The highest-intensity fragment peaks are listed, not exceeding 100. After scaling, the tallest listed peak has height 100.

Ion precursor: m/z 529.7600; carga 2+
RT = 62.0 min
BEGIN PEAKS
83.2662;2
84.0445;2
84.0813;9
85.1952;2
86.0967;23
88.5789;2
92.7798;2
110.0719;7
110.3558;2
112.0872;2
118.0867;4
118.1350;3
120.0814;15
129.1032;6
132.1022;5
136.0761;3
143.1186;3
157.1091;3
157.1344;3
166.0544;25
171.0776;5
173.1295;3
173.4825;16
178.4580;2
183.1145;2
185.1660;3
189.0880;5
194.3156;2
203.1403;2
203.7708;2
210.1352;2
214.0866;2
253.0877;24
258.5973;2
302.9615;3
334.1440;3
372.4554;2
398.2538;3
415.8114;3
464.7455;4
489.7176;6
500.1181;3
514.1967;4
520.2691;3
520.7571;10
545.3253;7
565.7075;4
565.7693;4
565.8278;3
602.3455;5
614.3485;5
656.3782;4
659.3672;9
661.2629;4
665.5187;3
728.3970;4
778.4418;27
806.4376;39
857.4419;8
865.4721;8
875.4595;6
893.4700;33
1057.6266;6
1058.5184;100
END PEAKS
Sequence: RQLFGGFSM[Oxidation]
Confidence in the match: secure, 99%
Modified residues: oxidation on M9 | Share of listed intensity explained: 66% | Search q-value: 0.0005 | Measured neutral mass: 1057.505 Da | Residues whose order the peaks leave open: R1-L3
Peak identities: 84.0445 Q-NH3 immonium, 86.0967 L/I immonium, 112.0872 R-NH3 immonium, 120.0814 F immonium, 166.0544 y1, 189.0880 y2-CH4SO, 253.0877 y2, 398.2538 b3, 514.1967 y5, 520.7571 precursor-H2O++, 545.3253 b4, 602.3455 b5, 659.3672 b6, 778.4418 a7, 806.4376 b7, 865.4721 a8, 875.4595 b8-H2O, 893.4700 b8, 1058.5184 precursor

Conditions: The sample is from Homo sapiens. Conditions of this sample: run type: fraction series; strain: SK-N-MC expressing HLA-A*02:01; material: cells; health: Ewing sarcoma; treatment: untreated; extract: HLA class I peptides (bb7.2 immunoprecipitation); fraction: 9. The peptides were analyzed without enzymatic digestion. The instrument in this experiment was Orbitrap Fusion.